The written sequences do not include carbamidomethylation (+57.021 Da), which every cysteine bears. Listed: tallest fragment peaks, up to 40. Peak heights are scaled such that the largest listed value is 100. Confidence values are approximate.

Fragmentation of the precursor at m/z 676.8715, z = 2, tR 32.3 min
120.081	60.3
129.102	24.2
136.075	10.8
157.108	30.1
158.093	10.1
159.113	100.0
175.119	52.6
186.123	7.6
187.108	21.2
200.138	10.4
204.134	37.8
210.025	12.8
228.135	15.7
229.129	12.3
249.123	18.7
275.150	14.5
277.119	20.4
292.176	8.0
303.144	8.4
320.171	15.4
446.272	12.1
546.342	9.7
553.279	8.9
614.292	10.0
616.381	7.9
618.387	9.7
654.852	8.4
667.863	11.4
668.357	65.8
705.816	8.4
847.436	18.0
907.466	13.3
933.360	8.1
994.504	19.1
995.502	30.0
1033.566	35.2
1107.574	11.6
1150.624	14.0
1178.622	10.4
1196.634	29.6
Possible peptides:
1) RYPFLTESLAR (prob. 99%)
Chemical formula: C62H97N17O17 | Matched intensity: 52% | Backbone bonds with an ion: 6 of 10 | Source protein: Aerobic glycerol-3-phosphate dehydrogenase (glpD, P13035) | Protein positions: 405-415 | Measured neutral mass: 1351.728 Da
Fragment ions:
120.081 imm. F
136.075 imm. Y
157.108 y(1)-18
158.093 y(1)-17
175.119 y(1)
229.129 y(2)-17
292.176 a(2)
303.144 b(2)-17
320.171 b(2)
446.272 y(4)
667.863 precursor-18^2
668.357 precursor-17^2
907.466 b(7)
994.504 b(8)
1033.566 y(9)
1107.574 b(9)
1150.624 a(10)
1178.622 b(10)
1196.634 y(10)

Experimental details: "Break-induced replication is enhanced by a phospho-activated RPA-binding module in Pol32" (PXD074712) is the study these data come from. The study covers Escherichia coli and Saccharomyces cerevisiae. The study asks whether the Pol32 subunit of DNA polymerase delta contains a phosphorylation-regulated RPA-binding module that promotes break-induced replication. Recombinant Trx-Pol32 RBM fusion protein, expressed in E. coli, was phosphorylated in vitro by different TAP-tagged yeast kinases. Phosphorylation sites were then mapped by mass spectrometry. Experimental condition: material: recombinant Trx-Pol32 RBM (aa 248-264) fusion protein expressed in E. coli; treatment: in vitro kinase reaction with TAP-tagged Cka2. Protease used: trypsin. Mass spectrometer: Orbitrap Exploris 480. Fragmentation method: HCD.